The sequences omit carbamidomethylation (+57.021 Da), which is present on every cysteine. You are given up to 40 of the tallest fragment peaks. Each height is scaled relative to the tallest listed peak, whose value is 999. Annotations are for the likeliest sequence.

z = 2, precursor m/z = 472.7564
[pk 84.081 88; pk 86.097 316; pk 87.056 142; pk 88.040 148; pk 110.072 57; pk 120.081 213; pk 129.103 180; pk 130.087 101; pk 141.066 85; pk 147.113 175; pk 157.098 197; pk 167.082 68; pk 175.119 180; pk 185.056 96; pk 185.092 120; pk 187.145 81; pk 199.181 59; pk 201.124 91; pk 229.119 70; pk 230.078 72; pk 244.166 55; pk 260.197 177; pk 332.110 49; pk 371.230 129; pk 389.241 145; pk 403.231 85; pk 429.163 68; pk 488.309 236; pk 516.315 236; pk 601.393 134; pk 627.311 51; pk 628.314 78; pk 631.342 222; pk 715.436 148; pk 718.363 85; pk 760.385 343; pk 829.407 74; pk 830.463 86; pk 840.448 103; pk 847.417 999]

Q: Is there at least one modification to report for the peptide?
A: Yes; deamidation on N6.

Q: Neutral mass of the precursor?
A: The value is 943.498 Da, the product of (m/z − 1.00728) and 2.

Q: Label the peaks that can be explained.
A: 147.113 -> y1 +K | 260.197 -> y2 +I | 488.309 -> y4 +IN[+0.9840] | 601.393 -> y5 +L | 715.436 -> y6 +N | 830.463 -> y7 +D | 230.078 -> b2 +ND | 129.103 -> y1-H2O | 130.087 -> y1-NH3 | 87.056 -> a1 | 84.081 -> imm. K-NH3 | 86.097 -> imm. L/I | 88.040 -> imm. D

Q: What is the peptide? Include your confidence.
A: NDNLIN[+0.9840]IK, probability 98%

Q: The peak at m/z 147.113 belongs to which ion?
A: Peak at m/z 147.113, assigned y1: the last residue (K), charge 1+.

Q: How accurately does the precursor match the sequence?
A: A theoretical m/z of 472.7560 puts the error at +0.8 ppm.

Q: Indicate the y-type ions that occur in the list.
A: y1, y2, y4, y5, y6 and y7.